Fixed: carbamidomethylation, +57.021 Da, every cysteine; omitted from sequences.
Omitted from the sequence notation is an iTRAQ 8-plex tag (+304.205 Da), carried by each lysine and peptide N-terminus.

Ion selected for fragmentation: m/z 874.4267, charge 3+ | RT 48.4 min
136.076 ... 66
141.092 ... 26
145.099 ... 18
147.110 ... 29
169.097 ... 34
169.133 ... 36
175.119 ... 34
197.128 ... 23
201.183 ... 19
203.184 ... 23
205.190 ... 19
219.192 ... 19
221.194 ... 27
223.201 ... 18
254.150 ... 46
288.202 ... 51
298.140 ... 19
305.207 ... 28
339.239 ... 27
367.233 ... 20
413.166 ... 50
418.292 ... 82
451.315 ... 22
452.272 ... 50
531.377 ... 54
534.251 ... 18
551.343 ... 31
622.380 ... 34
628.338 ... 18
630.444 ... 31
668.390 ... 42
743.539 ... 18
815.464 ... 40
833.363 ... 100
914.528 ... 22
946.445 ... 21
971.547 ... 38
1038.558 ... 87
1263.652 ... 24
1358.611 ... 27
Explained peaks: 175.119 -> y1; 534.251 -> y4; 833.363 -> y7; 946.445 -> y8; 1358.611 -> y12; 668.390 -> b3; 815.464 -> b4; 914.528 -> b5; 971.547 -> b6; 1263.652 -> b8; 298.140 -> internal EPA; 413.166 -> internal PAED; 136.076 -> immonium Y
Possible identities: {"SLYFVGYEPAEDIPSDETER": "90%"}
Elemental formula: C110[13C]7H173N26[15N]O41
Calculated mass: 2620.2487 Da
Bond coverage: 9 of 19
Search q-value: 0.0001
Protein match: Lactoylglutathione lyase (C7M84_005519, A0A423THJ4)
Precursor neutral mass: 2620.258 Da
Peptide ends: one end was not made by the enzyme
Residues the ladder does not order: S1-Y3, Y7-E8, P9-D12, P14-D16, E17-E19

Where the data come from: Sample source (organism): Penaeus vannamei. Sample conditions: material: hepatopancreas; treatment: white spot syndrome virus infection; time: 12 h post infection. Cleavage enzyme: trypsin. The spectra were recorded on Q Exactive HF.